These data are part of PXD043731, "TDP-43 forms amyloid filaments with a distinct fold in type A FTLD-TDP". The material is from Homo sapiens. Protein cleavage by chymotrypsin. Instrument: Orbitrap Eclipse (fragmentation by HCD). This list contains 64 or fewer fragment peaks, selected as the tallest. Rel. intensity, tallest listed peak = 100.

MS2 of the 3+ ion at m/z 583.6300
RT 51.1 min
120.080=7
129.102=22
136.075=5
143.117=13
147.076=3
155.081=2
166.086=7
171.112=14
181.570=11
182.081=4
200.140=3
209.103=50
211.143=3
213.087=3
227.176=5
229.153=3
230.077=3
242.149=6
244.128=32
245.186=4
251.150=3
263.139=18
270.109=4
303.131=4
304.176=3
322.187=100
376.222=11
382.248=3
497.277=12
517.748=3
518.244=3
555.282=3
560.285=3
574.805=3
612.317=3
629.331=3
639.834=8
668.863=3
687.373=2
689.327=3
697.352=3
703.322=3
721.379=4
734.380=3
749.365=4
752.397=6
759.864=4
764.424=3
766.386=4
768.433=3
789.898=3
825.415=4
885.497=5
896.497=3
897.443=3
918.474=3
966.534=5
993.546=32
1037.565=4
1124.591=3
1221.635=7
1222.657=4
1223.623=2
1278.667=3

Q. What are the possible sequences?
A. VAANDGPMPQTREHLL, 99%

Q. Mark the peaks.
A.
245.19,y2
382.25,y3
768.43,y6
896.50,y7
993.55,y8
497.28,y8++
1124.59,y9
1221.64,y10
1278.67,y11
639.83,y11++
697.35,y12++
789.90,y14++
825.42,y15++
171.11,b2
242.15,b3
227.18,y2-H2O
143.12,a2
270.11,internal-DGP
749.37,internal-PQTREH